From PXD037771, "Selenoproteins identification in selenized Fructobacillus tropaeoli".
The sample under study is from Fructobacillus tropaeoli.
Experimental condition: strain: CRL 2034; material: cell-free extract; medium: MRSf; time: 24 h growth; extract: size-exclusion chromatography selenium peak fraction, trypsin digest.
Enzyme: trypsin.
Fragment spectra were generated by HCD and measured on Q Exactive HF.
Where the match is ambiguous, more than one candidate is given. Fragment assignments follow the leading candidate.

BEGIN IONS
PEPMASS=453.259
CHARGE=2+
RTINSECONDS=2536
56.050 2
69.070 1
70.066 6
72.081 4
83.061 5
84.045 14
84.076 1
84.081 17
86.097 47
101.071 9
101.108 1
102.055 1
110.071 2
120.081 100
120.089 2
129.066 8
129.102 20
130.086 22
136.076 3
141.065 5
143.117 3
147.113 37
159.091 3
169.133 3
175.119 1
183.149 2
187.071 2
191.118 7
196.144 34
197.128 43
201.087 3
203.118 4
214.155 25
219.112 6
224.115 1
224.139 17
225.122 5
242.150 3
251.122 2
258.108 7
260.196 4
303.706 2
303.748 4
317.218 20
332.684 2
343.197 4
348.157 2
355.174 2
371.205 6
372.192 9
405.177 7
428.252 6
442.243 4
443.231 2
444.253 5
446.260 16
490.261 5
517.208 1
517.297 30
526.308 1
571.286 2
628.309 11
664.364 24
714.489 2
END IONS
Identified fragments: 84.045 Imm-E-H2O, 84.081 Imm-K-NH3, 86.097 Imm-L/I, 101.071 a1, 101.108 Imm-K, 102.055 Imm-E, 120.081 Imm-F, 129.102 y1-H2O, 130.086 y1-NH3, 147.113 y1, 187.071 int EG, 191.118 int FA-CO, 201.087 int AE, 214.155 a2, 219.112 int FA, 224.139 b2-H2O, 225.122 b2-NH3, 242.150 b2, 258.108 int AEG, 260.196 y2, 317.218 y3, 332.684 y6(2+), 348.157 int FAE, 371.205 b3-H2O, 372.192 b3-NH3, 405.177 int FAEG, 428.252 y4-H2O, 442.243 b4-H2O, 443.231 b4-NH3, 444.253 prec-H2O(2+), 446.260 y4, 517.297 y5, 571.286 b5-H2O, 628.309 b6-H2O, 664.364 y6
Leading candidate: QLFAEGIK, probability 99%
PTMs: none
Elemental formula: C42H68N10O12
Calculated mass: 904.5018 Da
Bonds covered: 6 of 7
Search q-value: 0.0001
Order not fixed by the main ion series: Q1-L2